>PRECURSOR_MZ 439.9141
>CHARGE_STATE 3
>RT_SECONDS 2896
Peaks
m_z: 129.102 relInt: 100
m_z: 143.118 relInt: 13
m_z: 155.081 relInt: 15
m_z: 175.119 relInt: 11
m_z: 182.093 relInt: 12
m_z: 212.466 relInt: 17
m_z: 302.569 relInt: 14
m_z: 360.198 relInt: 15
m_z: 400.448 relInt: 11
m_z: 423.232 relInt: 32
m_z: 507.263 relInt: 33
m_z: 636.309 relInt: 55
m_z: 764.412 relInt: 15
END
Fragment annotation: 175.12 y1, 182.09 b2-H2O, 360.20 y3, 423.23 b5-H2O, 507.26 y4, 636.31 y5, 764.41 y6
Call: QALAGIKEFQGR (90%)
Modifications: none; Precursor mass error: +0.3 ppm; Share of listed intensity explained: 50%; Bond coverage: 5 of 11

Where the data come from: The specimen is from Microbacterium sp. The sample: strain: Viu2A. Peptides were generated by digestion with trypsin. Spectra were acquired on Q Exactive HF.